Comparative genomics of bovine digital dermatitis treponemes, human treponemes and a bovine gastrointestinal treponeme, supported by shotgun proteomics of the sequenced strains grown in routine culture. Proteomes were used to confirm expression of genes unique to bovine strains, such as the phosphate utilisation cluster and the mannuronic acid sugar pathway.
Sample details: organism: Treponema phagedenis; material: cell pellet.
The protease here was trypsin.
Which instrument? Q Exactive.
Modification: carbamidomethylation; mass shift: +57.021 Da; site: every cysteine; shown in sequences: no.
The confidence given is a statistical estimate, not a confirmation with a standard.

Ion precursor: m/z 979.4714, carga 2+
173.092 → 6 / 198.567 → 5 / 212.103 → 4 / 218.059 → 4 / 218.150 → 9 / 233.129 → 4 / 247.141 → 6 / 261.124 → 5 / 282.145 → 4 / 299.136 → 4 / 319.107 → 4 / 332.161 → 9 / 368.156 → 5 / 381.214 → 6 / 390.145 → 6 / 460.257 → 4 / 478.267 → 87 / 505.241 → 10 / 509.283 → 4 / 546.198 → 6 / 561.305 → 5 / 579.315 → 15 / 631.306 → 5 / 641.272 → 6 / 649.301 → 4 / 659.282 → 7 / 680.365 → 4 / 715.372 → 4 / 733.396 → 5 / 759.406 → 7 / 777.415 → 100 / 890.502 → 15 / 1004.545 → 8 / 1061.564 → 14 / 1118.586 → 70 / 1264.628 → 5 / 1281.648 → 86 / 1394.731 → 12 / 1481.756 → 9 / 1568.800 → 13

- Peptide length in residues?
  A total of 19 residues.

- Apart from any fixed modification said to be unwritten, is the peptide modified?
  None.

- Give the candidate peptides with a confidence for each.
  ATGCSSIYGGNLPTTPYAK (0.99)

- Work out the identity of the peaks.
  173.092 b2, 212.103 b3-H2O, 218.059 int. GC, 218.150 y2, 233.129 int. PY-CO, 261.124 int. PY, 319.107 int. TGC, 332.161 int. PYA, 381.214 y3, 390.145 b4, 460.257 y4-H2O, 478.267 y4, 546.198 b6-H2O, 561.305 y5-H2O, 579.315 y5, 631.306 int. PTTPYA, 659.282 b7-H2O, 680.365 y6, 759.406 y7-H2O, 777.415 y7, 890.502 y8, 1004.545 y9, 1061.564 y10, 1118.586 y11, 1264.628 y12-NH3, 1281.648 y12, 1394.731 y13, 1481.756 y14, 1568.800 y15

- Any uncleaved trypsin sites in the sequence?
  Zero.

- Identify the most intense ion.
  What appears at m/z 777.415 is y7, namely the last 7 residues (PTTPYAK), charge 1+.

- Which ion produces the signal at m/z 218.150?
  The m/z 218.150 peak is y2, meaning the last 2 residues (AK), charge 1+.

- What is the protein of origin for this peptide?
  Putative 2-oxoacid-flavodoxin fused oxidoreductase:conserved protein 4Fe-4S cluster binding protein (ydbK, A0A0B7GX55, Treponema phagedenis), residues 851 to 869 (shared; other genes: 3).